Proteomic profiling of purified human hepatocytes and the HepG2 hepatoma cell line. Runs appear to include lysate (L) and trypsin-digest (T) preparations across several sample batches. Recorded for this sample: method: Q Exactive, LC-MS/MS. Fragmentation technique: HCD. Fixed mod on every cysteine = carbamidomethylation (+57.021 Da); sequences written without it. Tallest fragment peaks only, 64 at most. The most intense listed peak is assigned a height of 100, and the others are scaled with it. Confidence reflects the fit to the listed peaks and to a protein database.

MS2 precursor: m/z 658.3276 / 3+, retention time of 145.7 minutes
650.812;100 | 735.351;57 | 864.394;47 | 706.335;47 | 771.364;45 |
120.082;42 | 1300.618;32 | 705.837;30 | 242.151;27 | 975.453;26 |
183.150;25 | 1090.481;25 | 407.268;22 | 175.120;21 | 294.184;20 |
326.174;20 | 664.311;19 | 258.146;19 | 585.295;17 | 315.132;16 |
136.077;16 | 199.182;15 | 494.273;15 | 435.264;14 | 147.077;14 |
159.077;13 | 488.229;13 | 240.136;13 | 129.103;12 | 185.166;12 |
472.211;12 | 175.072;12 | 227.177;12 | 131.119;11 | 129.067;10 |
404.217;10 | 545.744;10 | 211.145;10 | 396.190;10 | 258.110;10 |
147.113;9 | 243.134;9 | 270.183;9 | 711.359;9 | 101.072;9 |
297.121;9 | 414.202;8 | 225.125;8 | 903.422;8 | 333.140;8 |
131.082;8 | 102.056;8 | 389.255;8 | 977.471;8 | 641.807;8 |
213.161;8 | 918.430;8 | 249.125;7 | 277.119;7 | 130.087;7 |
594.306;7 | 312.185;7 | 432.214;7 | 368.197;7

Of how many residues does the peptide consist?
Length: 18 residues.

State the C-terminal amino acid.
Residue: arginine (R).

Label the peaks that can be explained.
175.120 (y1), 472.211 (y3), 585.295 (y4), 771.364 (y6), 918.430 (y7), 975.453 (y8), 488.229 (y8++), 1090.481 (y9), 545.744 (y9++), 1300.618 (y11), 650.812 (y11++), 175.072 (b2), 333.140 (b4), 432.214 (b5), 641.807 (y11-H2O++), 705.837 (y12-H2O++), 706.335 (y12-NH3++), 258.110 (b3-H2O), 315.132 (b4-H2O), 414.202 (b5-H2O), 147.077 (a2), 404.217 (a5), 131.082 (int(TG-CO)), 159.077 (int(TG)), 183.150 (int(PL-CO)), 185.166 (int(VL-CO)), 211.145 (int(PL)), 213.161 (int(VL)), 225.125 (int(EL-H2O)), 240.136 (int(TGV-H2O)), 242.151 (int(LQ)), 243.134 (int(EL)), 258.146 (int(TGV)), 270.183 (int(GVL)), 326.174 (int(PLD)), 101.072 (imm. Q), 102.056 (imm. E), 120.082 (imm. F)

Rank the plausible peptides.
  SSTGVLQPLDGFGELCHR, 99%

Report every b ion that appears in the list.
b2, b4 and b5.

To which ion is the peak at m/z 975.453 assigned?
Assignment for m/z 975.453: y8, i.e. the last 8 residues (GFGELCHR), charge 1+.

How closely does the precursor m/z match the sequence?
We calculate m/z 658.3230, so the error is +6.9 ppm.